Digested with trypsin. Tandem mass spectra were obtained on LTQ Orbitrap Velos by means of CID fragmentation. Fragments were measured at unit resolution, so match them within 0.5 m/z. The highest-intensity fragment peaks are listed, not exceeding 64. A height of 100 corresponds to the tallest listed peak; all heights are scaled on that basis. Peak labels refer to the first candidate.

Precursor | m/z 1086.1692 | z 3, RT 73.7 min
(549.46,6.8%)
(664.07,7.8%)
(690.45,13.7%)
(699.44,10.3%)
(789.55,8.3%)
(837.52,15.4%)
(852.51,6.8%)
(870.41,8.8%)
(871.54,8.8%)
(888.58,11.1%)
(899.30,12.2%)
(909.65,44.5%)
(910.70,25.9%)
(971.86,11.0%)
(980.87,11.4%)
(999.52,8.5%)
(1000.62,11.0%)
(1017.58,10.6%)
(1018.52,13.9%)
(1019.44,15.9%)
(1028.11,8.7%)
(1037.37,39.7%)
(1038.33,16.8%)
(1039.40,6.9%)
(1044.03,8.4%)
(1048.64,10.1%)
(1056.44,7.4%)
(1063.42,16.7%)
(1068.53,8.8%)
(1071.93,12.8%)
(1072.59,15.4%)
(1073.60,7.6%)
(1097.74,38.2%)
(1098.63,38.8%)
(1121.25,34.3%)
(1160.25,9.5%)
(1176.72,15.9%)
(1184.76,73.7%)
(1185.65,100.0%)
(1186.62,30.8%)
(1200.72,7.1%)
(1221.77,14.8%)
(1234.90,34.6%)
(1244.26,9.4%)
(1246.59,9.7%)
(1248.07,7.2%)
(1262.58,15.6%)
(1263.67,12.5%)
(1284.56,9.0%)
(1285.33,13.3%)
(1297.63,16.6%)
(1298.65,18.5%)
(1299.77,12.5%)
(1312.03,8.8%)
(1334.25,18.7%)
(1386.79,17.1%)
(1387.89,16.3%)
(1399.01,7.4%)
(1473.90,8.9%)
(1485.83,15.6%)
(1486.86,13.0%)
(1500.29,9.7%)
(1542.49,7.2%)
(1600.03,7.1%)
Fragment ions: 837.52 y7 | 1000.62 y8 +Y | 1097.74 y9 +P | 549.46 y9^2 | 1184.76 y10 +S | 1018.52 y17^2 | 1234.90 y21^2 | 789.55 b8 | 888.58 b9 +V | 1017.58 b10 +E | 1221.77 b12 +GM[Oxidation] | 899.30 b17^2 | 980.87 b18^2 +Y | 1037.37 b19^2 +L | 1028.11 b19-H2O^2 | 690.45 b7 or y6 | 1284.56 y22^2 or b23^2
ID: STATTLDVVEGM[Oxidation]QFDQGYLSPYFVTDAER
Assignment confidence: 90%
Alternatives: none in contention
Modified residues: oxidation on M12
Precursor mass error: -1.8 ppm
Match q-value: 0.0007
Measured neutral mass: 3255.486 Da